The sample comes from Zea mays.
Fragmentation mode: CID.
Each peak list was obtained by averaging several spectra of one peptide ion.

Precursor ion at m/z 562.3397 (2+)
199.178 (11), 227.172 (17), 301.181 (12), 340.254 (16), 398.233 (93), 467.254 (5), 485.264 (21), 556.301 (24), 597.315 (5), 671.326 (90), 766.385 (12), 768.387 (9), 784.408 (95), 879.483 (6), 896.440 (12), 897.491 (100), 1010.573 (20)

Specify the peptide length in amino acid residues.
The peptide is 11 residues long.

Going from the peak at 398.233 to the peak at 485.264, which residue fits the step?
The match is serine (S): gap 87.031, residue mass 87.032.

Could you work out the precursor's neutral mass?
Taking the proton mass 1.00728 off the m/z and then multiplying by 2 gives 1122.665 Da.

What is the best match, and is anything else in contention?
ILLLDASPPGK, secure

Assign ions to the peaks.
a2 = 199.178, b2 = 227.172, y3 = 301.181, b3 = 340.254, y4 = 398.233, y5-H2O = 467.254, y5 = 485.264, y6 = 556.301, y7 = 671.326, y8 = 784.408, y9-H2O = 879.483, y9 = 897.491, y10 = 1010.573

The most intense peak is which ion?
Ion y9 is the peak at m/z 897.491: the last 9 residues (LLDASPPGK), charge 1+.

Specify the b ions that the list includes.
b2 and b3.

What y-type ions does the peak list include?
y3, y4, y5, y6, y7, y8, y9 and y10.